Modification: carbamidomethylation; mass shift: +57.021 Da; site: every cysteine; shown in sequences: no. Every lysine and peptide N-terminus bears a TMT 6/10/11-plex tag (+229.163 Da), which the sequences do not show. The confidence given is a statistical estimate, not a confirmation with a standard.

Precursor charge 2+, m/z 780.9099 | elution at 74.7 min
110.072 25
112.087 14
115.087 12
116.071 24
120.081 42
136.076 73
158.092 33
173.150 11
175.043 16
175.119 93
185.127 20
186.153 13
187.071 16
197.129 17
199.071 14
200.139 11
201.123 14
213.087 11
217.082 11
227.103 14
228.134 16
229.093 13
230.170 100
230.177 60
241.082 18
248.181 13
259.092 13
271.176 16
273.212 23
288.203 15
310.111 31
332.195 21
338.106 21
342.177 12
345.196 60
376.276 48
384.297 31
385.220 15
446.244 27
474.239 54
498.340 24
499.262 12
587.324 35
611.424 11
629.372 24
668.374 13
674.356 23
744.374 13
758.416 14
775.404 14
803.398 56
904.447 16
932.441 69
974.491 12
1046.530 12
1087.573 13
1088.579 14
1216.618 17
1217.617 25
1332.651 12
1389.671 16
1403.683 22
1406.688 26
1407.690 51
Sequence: DELSEEINNLR
Est. probability: 99%
PTMs: only the fixed ones; Molecular formula: C62[13C]4H110N17[15N]O25; Calculated monoisotopic mass: 1559.7994 Da; Mass error: +3.7 ppm; Cleavages seen: 8 of 10; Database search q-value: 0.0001; From protein: Retrotransposon-derived protein PEG10 (PEG10, Q86TG7); Measured neutral mass: 1559.805 Da
Peaks accounted for:
* 230.170 = tag ion
* 175.119 = y1
* 932.441 = b6
* 345.196 = b1
* 803.398 = b5
* 474.239 = b2
* 587.324 = b3
* 158.092 = y1-NH3
* 446.244 = a2
* 1217.617 = y10 iso1
* 629.372 = y5
* 674.356 = b4
* 1216.618 = y10
* 271.176 = y2-NH3
* 904.447 = a6
* 385.220 = y3-NH3
* 288.203 = y2
* 758.416 = y6
* 112.087 = immonium R-NH3
* 775.404 = a5
* 1088.579 = y9 iso1
* 1087.573 = y9
* 974.491 = y8
* 499.262 = y4-NH3
* 342.177 = int. INN

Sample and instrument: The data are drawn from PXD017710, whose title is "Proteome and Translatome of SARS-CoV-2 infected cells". The biological source of the sample is Homo sapiens. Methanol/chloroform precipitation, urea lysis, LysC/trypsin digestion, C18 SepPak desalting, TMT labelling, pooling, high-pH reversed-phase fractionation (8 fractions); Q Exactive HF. Sample details: run type: fraction series; material: cells; fraction: 1. Proteins were cut into peptides with trypsin. Spectra were recorded on Q Exactive HF using HCD fragmentation.